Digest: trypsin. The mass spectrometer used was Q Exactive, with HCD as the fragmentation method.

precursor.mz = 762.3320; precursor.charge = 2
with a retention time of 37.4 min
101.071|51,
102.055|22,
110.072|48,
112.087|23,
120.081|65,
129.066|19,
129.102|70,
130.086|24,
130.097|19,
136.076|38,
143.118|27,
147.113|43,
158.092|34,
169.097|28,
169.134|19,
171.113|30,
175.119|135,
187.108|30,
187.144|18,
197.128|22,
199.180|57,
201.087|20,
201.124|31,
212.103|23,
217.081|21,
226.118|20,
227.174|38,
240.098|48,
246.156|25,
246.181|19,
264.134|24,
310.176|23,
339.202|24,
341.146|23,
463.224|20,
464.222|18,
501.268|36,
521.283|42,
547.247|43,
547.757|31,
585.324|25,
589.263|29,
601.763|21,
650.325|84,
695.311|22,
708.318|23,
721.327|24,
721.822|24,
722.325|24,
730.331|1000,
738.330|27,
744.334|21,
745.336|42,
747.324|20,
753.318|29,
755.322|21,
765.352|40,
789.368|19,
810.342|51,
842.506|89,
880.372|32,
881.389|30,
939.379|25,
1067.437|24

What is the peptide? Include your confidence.
[-17.0265]-QQTM[+15.9949]RDDEQFAR 0.99

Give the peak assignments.
175.119: y(1); 246.156: y(2); 521.283: y(4); 650.325: y(5); 765.352: y(6); 880.372: y(7); 240.098: b(2); 341.146: b(3); 158.092: y(1)-17; 695.311: b(6)-64; 810.342: b(7)-64; 939.379: b(8)-64; 1067.437: b(9)-64; 212.103: a(2); 730.331: parent-64^2; 753.318: parent-18^2; 101.071: immonium Q; 102.055: immonium E; 112.087: immonium R-17; 120.081: immonium F

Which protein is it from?
Smr domain-containing protein (Dmel\CG7139, Q9XZ11), residues 629 to 640; it is shared, with other genes numbering 1.

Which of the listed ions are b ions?
b2 and b3.

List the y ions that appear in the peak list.
y1, y2, y4, y5, y6 and y7.